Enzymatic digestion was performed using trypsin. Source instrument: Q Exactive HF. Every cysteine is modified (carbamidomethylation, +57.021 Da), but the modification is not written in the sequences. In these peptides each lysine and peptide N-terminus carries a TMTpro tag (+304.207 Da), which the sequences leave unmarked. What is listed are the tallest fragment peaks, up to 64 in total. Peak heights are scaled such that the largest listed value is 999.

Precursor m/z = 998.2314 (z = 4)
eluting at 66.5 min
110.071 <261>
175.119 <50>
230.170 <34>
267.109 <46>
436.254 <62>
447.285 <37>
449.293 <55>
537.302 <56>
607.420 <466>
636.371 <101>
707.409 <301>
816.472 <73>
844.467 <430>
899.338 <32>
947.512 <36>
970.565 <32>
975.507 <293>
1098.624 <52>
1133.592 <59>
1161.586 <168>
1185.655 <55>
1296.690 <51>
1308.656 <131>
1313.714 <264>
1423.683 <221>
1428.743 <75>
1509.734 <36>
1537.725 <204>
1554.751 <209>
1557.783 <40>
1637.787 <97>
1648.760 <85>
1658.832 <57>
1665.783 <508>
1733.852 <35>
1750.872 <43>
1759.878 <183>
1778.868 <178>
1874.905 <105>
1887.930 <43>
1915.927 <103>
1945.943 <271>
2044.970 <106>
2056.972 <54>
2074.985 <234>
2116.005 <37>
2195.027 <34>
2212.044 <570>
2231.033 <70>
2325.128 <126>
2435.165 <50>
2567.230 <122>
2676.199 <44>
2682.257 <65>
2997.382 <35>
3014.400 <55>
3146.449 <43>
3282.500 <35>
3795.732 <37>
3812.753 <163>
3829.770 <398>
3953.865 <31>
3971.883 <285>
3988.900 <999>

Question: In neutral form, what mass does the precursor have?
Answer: 3988.896 Da = 4 × (m/z − 1.00728).

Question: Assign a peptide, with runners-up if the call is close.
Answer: MTVAHMWFDNQIHEADTTEDQSGATFDKR
P(correct): 99%

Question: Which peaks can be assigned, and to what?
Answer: y1 at 175.119, y2 at 607.420, y5 at 970.565, y7 at 1098.624, y8 at 1185.655, y9 at 1313.714, y10 at 1428.743, y11 at 1557.783, y12 at 1658.832, y13 at 1759.878, y14 at 1874.905, y15 at 1945.943, y16 at 2074.985, y17 at 2212.044, y18 at 2325.128, y20 at 2567.230, y21 at 2682.257, y24 at 3146.449, b1 at 436.254, b2 at 537.302, b3 at 636.371, b4 at 707.409, b5 at 844.467, b6 at 975.507, b7 at 1161.586, b8 at 1308.656, b9 at 1423.683, b10 at 1537.725, b11 at 1665.783, b12 at 1778.868, b13 at 1915.927, b14 at 2044.970, b15 at 2116.005, b16 at 2231.033, y9-NH3 at 1296.690, y16-H2O at 2056.972, y17-NH3 at 2195.027, y19-H2O at 2435.165, y23-H2O at 2997.382, b11-NH3 at 1648.760, a5 at 816.472, a6 at 947.512, a7 at 1133.592, a10 at 1509.734, a11 at 1637.787, a12 at 1750.872, a13 at 1887.930, int. HE at 267.109, H immonium at 110.071

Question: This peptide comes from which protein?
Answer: Sodium/potassium-transporting ATPase subunit alpha-2 (Atp1a2, P06686), residues 384 to 412.

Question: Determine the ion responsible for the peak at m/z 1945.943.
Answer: The peak at m/z 1945.943 belongs to y15, i.e. the last 15 residues (ADTTEDQSGATFDKR), charge 1+.

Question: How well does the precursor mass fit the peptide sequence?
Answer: A theoretical m/z of 998.2315 puts the error at -0.1 ppm.

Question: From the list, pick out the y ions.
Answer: y1, y2, y5, y7, y8, y9, y10, y11, y12, y13, y14, y15, y16, y17, y18, y20, y21 and y24.